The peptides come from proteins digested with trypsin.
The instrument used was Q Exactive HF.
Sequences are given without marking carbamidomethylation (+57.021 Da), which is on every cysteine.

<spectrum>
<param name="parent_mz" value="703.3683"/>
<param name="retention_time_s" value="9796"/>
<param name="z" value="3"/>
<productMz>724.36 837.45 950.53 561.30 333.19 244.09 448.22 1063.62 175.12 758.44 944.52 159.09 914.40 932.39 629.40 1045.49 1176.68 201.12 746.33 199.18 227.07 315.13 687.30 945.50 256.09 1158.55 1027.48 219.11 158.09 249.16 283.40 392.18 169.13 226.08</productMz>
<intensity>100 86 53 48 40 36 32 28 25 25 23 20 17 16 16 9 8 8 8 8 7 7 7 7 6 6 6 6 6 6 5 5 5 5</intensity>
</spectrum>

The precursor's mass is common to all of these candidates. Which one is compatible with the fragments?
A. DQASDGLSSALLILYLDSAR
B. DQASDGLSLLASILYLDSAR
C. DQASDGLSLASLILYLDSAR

A, that is, DQASDGLSSALLILYLDSAR. Matched b and y ions stand at 15 for A, 11 for B and 13 for C.

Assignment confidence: 99%
Explained peaks:
175.12 → y1
333.19 → y3
448.22 → y4
561.30 → y5
724.36 → y6
837.45 → y7
950.53 → y8
1063.62 → y9
1176.68 → y10
244.09 → b2
315.13 → b3
687.30 → b7
932.39 → b10
1045.49 → b11
1158.55 → b12
158.09 → y1-17
226.08 → b2-18
227.07 → b2-17
914.40 → b10-18
1027.48 → b11-18
201.12 → LS internal
392.18 → YLD internal